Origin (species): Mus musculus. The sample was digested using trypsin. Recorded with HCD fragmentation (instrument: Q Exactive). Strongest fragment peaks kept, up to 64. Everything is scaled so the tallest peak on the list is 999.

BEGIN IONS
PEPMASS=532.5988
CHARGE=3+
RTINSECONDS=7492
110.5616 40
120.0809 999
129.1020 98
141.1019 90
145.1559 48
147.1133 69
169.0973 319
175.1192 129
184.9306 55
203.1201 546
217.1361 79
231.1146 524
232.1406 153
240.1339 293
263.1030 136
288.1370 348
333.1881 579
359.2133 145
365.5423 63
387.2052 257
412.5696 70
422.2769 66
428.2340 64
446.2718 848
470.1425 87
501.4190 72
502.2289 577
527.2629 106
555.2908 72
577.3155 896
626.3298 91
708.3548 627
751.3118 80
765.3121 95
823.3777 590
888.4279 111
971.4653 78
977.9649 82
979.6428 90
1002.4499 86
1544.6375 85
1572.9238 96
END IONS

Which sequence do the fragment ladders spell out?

Precursor (3+) at m/z 532.5988: neutral mass 1594.775 Da.

y series, read from the C-terminus, beginning at water plus a proton (19.018):
y1 175.1192: +156.1014 = R
y2 232.1406: +57.0214 = G
y3 333.1881: +101.0475 = T
y4 446.2718: +113.0837 = L/I
y5 577.3155: +131.0437 = M
y6 708.3548: +131.0393 = M
y7 823.3777: +115.0229 = D
Between the last y ion and the whole peptide (MH+): 772.40 = residues left unassigned

The b series goes from the N-terminus, and its starting value is a proton (1.007):
b2 231.1146: +230.1073 = tentatively E + T, or M + V, order unknown
b3 288.1370: +57.0224 = G
b4 387.2052: +99.0682 = V
b6 555.2908: +168.0856 = tentatively A + P, order unknown
b7 626.3298: +71.0390 = A
b9 888.4279: +262.0981 = tentatively D + F, or M + M, order unknown

Joining the ladders at b 626.3298 and y 823.3777: 147.08 = F

Result: <230.1073>GV<168.0856>AFDMMLTGR, incomplete where a mass is shown. L = Leu or Ile.

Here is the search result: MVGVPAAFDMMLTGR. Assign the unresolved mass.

MV accounts for the 230.1073 gap (calc. 230.109).
PA accounts for the 168.0856 gap (calc. 168.090).
Peptide mass: 1594.767 Da (calculated).

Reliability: 0.99
Assigned peaks: immonium F 120.0809; int. PA-CO 141.1019; int. PA 169.0973; y1 175.1192; a2 203.1201; b2 231.1146; y2 232.1406; int. PAA 240.1339; int. FD 263.1030; b3 288.1370; y3 333.1881; a4 359.2133; b4 387.2052; y4 446.2718; int. PAAFD 502.2289; b6 555.2908; y5 577.3155; b7 626.3298; y6 708.3548; y7 823.3777; b9 888.4279